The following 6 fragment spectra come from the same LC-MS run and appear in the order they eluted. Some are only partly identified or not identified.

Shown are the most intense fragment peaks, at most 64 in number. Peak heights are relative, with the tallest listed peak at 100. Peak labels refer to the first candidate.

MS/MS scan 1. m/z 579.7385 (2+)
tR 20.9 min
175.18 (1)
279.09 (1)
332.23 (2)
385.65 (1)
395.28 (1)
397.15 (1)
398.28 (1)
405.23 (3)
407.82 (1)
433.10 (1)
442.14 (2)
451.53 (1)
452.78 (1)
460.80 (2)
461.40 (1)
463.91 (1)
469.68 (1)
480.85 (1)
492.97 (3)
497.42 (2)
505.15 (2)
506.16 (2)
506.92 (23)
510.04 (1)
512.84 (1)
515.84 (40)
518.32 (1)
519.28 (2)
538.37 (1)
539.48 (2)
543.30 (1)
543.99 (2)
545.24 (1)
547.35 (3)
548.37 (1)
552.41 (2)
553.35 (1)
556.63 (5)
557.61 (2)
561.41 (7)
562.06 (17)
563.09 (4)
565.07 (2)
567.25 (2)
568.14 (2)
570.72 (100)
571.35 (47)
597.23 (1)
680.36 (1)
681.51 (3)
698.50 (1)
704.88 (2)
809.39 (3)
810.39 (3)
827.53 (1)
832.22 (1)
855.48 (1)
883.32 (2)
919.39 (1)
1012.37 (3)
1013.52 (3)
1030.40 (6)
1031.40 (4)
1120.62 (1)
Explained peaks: -
ID: unidentified

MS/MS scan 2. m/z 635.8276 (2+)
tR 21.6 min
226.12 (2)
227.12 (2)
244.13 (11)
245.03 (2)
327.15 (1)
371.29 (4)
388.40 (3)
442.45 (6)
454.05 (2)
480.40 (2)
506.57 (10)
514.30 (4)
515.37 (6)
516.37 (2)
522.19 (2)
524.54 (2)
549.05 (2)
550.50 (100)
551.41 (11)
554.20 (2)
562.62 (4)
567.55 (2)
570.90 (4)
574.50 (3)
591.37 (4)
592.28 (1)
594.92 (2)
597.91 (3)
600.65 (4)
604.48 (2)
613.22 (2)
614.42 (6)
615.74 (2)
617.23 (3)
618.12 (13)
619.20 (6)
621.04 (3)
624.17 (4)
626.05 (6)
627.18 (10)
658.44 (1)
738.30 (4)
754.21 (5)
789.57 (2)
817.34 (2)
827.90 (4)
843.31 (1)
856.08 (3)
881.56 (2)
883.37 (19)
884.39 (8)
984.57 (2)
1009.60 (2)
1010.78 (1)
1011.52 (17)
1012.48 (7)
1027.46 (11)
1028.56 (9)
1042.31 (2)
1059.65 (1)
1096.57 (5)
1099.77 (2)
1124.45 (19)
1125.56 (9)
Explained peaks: b9 1124.45 | b7 883.37 | b8 1011.52 | b2 244.13 | y8 1027.46 | b9 isotope 1125.56 | b7 isotope 884.39 | b8 isotope 1012.48 | b6 754.21 | a9 1096.57 | y8++ 514.30 | b5 591.37 | y3-NH3 371.29 | b2-NH3 227.12 | b2-H2O 226.12 | b5 isotope 592.28
ID: SRPSYYEQLK (98%)

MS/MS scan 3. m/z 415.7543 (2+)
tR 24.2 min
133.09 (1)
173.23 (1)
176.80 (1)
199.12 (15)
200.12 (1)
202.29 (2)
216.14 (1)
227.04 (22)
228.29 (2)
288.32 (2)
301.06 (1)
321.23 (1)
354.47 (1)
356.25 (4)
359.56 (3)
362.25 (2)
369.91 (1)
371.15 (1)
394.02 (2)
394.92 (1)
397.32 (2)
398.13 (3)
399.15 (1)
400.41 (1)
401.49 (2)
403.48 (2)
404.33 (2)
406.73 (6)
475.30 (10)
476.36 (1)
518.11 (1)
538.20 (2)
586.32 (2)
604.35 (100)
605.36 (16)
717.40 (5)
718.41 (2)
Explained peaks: y5 604.35 | b2 227.04 | y5 isotope 605.36 | a2 199.12 | y4 475.30 | p-H2O++ 406.73 | y6 717.40 | b3 356.25 | y6 isotope 718.41 | y4 isotope 476.36
ID: LLELNTK (75%)

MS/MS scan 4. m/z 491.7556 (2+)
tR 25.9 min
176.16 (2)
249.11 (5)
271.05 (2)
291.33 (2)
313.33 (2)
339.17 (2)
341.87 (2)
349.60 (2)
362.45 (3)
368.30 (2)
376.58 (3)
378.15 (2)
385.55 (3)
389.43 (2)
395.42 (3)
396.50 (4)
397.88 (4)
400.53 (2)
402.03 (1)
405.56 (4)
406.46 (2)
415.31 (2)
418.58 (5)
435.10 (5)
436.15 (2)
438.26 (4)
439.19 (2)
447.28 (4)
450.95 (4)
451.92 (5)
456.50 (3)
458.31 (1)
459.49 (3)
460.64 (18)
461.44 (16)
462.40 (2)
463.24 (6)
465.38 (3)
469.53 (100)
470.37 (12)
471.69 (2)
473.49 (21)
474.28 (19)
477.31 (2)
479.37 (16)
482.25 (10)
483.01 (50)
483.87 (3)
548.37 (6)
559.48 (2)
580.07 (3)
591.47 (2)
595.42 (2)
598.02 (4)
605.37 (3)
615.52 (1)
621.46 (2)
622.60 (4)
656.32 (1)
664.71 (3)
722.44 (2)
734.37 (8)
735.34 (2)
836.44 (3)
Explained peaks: p-H2O++ 483.01 | y6 734.37 | y4 548.37 | b2 249.11 | b4 435.10 | y6 isotope 735.34
ID: FTGEYLPR (65%)

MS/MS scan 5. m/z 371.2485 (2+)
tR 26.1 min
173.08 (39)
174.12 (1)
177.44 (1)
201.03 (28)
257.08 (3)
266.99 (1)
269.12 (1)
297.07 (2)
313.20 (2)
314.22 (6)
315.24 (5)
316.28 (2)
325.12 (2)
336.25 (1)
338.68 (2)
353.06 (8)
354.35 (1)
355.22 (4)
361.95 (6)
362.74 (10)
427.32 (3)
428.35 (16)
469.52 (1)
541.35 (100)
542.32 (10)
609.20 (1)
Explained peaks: y5 541.35 | a2 173.08 | b2 201.03 | y4 428.35 | y5 isotope 542.32 | b3 314.22 | y3 315.24 | b4 427.32
ID: SLLLPAK (65%)

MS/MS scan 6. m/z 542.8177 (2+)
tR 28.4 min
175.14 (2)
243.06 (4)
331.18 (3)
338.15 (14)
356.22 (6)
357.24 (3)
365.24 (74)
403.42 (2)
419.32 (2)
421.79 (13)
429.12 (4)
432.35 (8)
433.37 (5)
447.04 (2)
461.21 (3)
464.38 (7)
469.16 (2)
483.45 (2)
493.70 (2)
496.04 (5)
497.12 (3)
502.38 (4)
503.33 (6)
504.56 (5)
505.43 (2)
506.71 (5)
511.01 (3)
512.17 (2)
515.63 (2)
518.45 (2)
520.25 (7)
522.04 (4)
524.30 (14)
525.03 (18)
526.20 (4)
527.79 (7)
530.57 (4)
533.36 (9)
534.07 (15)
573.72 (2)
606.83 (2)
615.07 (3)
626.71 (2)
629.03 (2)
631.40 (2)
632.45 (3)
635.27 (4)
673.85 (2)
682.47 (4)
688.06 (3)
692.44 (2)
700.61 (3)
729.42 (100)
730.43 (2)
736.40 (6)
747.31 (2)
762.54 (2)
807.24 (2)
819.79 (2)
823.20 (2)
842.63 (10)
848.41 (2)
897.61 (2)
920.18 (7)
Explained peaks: y7 729.42 | y7++ 365.24 | p-H2O++ 534.07 | b3-H2O 338.15 | y8++ 421.79 | y8 842.63 | y4 432.35 | b7-H2O 736.40 | y5 503.33 | b3 356.22 | b6-H2O 635.27 | y6 632.45 | y3 331.18 | y7 isotope 730.43
ID: EILPEATALK (98%)

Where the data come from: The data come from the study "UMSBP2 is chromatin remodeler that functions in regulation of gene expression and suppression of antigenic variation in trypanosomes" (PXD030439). Origin (species): Trypanosoma brucei. Recorded for this sample: material: cell lysate; treatment: affinity pull-down with TbUMSBP2 bait; extract: high-salt eluate, SDS-PAGE gel band, tryptic digest. Protease: trypsin. Recorded with CID fragmentation (instrument: LTQ Orbitrap). Fragment masses are of low resolution, good to about 0.5 m/z.